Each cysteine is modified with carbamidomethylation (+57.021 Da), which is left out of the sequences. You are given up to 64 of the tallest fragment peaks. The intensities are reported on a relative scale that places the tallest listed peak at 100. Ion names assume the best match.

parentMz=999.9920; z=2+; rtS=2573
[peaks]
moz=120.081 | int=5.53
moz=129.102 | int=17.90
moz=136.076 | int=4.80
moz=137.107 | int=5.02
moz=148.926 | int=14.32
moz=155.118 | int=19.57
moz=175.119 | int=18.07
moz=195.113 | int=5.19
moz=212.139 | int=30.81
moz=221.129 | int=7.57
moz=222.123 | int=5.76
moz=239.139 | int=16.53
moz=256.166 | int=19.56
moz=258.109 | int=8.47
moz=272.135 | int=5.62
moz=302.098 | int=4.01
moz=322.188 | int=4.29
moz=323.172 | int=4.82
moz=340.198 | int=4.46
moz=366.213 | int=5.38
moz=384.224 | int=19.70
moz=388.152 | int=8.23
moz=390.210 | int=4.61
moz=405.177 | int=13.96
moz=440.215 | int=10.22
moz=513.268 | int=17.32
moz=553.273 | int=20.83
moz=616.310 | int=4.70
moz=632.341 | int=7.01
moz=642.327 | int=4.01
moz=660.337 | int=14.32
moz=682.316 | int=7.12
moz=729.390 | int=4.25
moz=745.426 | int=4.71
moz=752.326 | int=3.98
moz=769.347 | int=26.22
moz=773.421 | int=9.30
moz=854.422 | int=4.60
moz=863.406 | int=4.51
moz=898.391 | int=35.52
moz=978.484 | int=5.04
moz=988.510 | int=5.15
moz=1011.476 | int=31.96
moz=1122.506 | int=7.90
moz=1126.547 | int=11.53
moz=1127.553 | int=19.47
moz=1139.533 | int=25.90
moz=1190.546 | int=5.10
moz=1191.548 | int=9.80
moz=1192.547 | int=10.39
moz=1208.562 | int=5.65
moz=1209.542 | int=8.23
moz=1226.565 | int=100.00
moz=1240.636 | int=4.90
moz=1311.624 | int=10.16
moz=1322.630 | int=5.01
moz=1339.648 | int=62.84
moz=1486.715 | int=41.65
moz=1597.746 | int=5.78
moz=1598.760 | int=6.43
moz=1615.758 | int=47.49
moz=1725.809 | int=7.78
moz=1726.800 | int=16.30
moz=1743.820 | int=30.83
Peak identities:
120.08  immonium F
136.08  immonium Y
175.12  y1
239.14  b2-NH3
256.17  b2
258.11  int. QE
272.14  y2-NH3
366.21  b3-H2O
384.22  b3
390.21  y3
405.18  int. QEF
513.27  b4
553.27  y4
632.34  a5
642.33  b5-H2O
660.34  b5
682.32  y5
745.43  a6
752.33  y6-NH3
769.35  y6
773.42  b6
863.41  y14-H2O(2+)
898.39  y7
988.51  b8
1011.48  y8
1122.51  y9-NH3
1139.53  y9
1208.56  y10-H2O
1209.54  y10-NH3
1226.57  y10
1322.63  y11-NH3
1339.65  y11
1486.72  y12
1597.75  y13-H2O
1598.76  y13-H2O isotope
1615.76  y13
1725.81  y14-H2O
1726.80  y14-NH3
1743.82  y14
ID: (+26.02)-TKQEFLSQIESEYTNR
How sure: low, 55%

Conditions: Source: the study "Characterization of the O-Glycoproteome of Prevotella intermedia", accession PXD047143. The sample derives from Prevotella intermedia ATCC 25611 = DSM 20706. Recorded for this sample: strain: ATCC 25611. The peptides result from digestion with trypsin. Measurements were performed with Orbitrap Fusion Lumos as the instrument.